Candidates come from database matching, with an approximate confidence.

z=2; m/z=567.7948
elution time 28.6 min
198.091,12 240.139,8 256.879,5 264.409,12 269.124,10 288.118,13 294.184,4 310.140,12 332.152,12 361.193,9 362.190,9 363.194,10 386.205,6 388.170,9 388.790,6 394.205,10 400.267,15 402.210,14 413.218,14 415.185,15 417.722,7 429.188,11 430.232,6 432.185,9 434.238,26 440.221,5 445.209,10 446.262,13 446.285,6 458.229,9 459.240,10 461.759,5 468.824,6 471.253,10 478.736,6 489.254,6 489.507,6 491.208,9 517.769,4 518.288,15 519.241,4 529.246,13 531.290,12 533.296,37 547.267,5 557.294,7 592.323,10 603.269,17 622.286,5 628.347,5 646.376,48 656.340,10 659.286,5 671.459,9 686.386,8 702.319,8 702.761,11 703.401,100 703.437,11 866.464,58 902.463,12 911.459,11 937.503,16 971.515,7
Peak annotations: b2 198.091 | b3 269.124 | int. SAE 288.118 | b4 432.185 | y4 446.262 | y5 533.296 | y6 646.376 | y7-NH3 686.386 | y7 703.401 | y8 866.464 | y9 937.503
Match: (carb)-GPAYGLSAEVK
Confidence: highly likely
Runners-up: -
PTMs: carbamylation on the N-terminus
Formula: C50H79N13O17
Theoretical neutral mass: 1133.5717 Da
Matched intensity: 40%
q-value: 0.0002
Observed mass: 1133.575 Da

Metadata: The analysed material came from Ovis aries. For digestion, trypsin was used. Spectra from timsTOF Pro.